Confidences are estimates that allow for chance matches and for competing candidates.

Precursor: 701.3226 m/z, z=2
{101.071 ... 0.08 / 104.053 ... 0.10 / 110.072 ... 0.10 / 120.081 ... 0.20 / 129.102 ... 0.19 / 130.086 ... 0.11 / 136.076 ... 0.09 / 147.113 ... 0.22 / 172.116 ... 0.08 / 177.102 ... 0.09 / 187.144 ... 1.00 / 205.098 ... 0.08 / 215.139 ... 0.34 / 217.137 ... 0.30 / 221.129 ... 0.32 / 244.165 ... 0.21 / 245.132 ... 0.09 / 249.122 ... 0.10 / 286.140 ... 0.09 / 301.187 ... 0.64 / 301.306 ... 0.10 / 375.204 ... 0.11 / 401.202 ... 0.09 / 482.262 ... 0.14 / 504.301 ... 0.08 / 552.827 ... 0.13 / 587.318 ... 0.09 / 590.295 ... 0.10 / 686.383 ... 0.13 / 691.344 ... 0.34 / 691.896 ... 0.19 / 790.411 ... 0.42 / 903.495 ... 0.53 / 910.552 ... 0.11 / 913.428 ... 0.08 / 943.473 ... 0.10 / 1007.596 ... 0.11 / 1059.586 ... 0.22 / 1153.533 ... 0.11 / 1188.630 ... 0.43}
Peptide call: TFTETMSSLCPGK (low)
Interpreted peaks:
immonium M	104.053
immonium F	120.081
y1-H2O+	129.102
y1-NH3+	130.086
y1+	147.113
a2+	221.129
b2+	249.122
y3+	301.187
y7+	691.344
y11+	1153.533

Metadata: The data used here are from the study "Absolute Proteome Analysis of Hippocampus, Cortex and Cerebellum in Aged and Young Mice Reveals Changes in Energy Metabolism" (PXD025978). The origin of the sample is Mus musculus. The sample: strain: C57BL/10J; extract: SDS lysate, MED FASP LysC and trypsin digest. Digest: trypsin. The instrument in this experiment was Q Exactive HF; ions were fragmented by HCD.